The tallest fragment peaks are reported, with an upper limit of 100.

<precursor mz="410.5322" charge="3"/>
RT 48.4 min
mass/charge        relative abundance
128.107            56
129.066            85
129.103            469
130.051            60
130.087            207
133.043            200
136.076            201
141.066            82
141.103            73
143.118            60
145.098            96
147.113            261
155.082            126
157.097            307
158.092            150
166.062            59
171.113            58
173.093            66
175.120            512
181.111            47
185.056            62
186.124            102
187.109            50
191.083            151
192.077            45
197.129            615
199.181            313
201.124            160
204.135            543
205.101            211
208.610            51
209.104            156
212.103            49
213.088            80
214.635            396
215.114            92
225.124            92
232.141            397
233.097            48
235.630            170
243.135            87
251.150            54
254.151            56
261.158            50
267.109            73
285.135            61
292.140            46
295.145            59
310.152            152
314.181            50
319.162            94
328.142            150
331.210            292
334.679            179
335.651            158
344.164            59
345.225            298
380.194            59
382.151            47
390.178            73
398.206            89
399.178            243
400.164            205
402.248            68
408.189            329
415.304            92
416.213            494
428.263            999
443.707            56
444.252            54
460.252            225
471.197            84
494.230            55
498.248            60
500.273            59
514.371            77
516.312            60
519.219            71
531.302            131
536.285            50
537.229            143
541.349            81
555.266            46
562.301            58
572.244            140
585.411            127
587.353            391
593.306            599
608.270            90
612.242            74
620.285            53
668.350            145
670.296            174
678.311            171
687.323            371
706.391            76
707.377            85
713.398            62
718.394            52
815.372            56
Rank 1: ELTAHFDPDGK (0.99)
Theoretical neutral mass: 1228.5724 Da
Mass error: +1.9 ppm
Backbone bonds with an ion: 8 of 10
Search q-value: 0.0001
Precursor neutral mass: 1228.575 Da
What each peak is: y1-18 = 129.10; y1-17 = 130.09; y1 = 147.11; y2-18 = 186.12; y2-17 = 187.11; y2 = 204.14; y4^2 = 208.61; b2-18 = 225.12; b2 = 243.14; y3 = 319.16; y4-18 = 398.21; y7^2 = 408.19; y4 = 416.21; y8^2 = 443.71; y9^2 = 494.23; y6 = 678.31; y7 = 815.37

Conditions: Taxon: Bombyx mori. The sample: material: whole animal; time: pupa, day 3 post-pupation; stage: pupa. Digestion was done with trypsin. Peptides were fragmented with HCD and the spectra were recorded on Orbitrap Exploris 480.